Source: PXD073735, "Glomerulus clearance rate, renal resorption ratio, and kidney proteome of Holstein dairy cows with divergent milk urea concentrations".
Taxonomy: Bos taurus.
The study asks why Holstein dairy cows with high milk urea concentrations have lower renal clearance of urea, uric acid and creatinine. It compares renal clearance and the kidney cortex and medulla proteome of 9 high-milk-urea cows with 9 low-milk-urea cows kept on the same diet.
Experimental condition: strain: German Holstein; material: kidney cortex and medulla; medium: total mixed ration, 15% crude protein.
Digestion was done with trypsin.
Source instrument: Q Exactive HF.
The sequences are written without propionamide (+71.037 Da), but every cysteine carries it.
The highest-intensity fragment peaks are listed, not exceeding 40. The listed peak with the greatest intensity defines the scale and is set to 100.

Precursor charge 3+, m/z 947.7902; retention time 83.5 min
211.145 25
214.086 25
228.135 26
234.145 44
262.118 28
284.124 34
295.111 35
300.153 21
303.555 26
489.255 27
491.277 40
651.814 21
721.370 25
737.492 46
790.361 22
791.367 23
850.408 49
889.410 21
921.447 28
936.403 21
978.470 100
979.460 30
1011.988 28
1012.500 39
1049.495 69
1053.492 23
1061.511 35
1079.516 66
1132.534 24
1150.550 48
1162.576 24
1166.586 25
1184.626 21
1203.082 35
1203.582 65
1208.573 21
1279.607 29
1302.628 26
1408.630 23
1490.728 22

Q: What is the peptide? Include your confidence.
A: FM[Oxidation]VEQLDGILTGLEEATGAETESGISK (strong)

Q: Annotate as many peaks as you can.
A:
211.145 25 ?
214.086 25 ?
228.135 26 ?
234.145 44 y2
262.118 28 ?
284.124 34 ?
295.111 35 b2
300.153 21 internal-GLE
303.555 26 ?
489.255 27 ?
491.277 40 y5
651.814 21 ?
721.370 25 y7
737.492 46 ?
790.361 22 ?
791.367 23 ?
850.408 49 y8
889.410 21 ?
921.447 28 y9
936.403 21 b8
978.470 100 y10
979.460 30 ?
1011.988 28 ?
1012.500 39 ?
1049.495 69 b9
1053.492 23 ?
1061.511 35 y11-H2O
1079.516 66 y11
1132.534 24 y12-H2O
1150.550 48 y12
1162.576 24 b10
1166.586 25 ?
1184.626 21 ?
1203.082 35 ?
1203.582 65 ?
1208.573 21 ?
1279.607 29 y13
1302.628 26 b12-H2O
1408.630 23 y14
1490.728 22 ?